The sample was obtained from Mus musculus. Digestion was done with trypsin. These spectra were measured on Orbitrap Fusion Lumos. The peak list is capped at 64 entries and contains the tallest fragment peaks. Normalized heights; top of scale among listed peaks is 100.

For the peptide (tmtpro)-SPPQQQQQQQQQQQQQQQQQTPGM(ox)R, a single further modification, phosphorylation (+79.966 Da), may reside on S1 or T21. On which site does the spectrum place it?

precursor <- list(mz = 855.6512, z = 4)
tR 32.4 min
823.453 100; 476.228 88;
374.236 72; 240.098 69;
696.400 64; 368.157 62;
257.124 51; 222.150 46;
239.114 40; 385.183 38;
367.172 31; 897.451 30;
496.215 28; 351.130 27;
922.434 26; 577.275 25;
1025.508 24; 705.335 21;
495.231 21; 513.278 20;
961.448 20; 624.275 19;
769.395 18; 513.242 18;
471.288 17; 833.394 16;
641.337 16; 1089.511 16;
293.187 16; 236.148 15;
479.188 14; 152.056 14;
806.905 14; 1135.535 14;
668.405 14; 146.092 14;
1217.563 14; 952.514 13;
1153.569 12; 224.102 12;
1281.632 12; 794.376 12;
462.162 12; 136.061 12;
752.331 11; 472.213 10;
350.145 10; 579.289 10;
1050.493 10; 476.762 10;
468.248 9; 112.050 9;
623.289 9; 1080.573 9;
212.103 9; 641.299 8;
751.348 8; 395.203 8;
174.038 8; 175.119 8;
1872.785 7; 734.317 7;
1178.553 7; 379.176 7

Checked against y_5 at 577.275, y_6 at 705.335 and b_5 at 922.434: S1 fits, no fit for T21. So it is S1: (tmtpro)-S(ph)PPQQQQQQQQQQQQQQQQQTPGM(ox)R.

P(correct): 0.95
Matched peaks:
mz,ion
175.119,y_1
379.176,y_3
385.183,internal-QQQ
471.288,b_2-H3PO4
472.213,b_1
476.228,y_4
513.242,internal-QQQQ
513.278,y_5-CH4SO
577.275,y_5
579.289,internal-PPQQQ
641.337,y_6-CH4SO
696.400,b_4-H3PO4
705.335,y_6
769.395,y_7-CH4SO
794.376,b_4
833.394,y_7
897.451,y_8-CH4SO
922.434,b_5
952.514,b_6-H3PO4
961.448,y_8
1025.508,y_9-CH4SO
1050.493,b_6
1080.573,b_7-H3PO4
1089.511,y_9
1153.569,y_10-CH4SO
1178.553,b_7
1217.563,y_10
1281.632,y_11-CH4SO